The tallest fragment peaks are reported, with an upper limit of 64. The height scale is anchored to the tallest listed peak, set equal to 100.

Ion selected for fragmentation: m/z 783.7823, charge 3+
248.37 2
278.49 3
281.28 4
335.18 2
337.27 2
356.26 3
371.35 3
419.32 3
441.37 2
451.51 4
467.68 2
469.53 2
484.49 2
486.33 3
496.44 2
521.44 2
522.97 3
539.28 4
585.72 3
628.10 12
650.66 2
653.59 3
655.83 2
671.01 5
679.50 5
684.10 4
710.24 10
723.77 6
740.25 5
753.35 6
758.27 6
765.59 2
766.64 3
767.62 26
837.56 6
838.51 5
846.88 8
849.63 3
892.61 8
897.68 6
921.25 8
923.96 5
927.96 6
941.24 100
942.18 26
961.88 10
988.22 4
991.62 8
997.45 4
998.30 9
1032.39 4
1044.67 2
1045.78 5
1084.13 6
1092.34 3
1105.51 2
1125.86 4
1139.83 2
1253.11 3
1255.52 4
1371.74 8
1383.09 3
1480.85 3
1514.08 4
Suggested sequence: ELLLPVLIK(+8)DQLEPPEIDMK(+8)
Conf.: 50%
Also possible: none found
Measured neutral mass: 2348.325 Da
Peak labels: 356.26 -> b3; 419.32 -> y7++; 628.10 -> y16+++; 740.25 -> y6; 837.56 -> y7; 892.61 -> y15++; 941.24 -> y16++

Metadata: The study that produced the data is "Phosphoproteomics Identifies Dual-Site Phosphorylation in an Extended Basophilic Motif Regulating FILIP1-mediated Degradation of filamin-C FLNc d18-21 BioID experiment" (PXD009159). Species of origin: Mus musculus. Experimental condition: strain: C2; material: myotubes; treatment: electrical pulse stimulation 4 h; time: differentiation day 4; extract: streptavidin pull-down of biotinylated proteins; mixed conditions: BirA* control, BirA*-FLNc d18-21 with biotin, BirA*-FLNc d18-21 without biotin. Protease: trypsin. For these measurements the instrument was LTQ Orbitrap Elite. Fragments were measured at unit resolution, so match them within 0.5 m/z.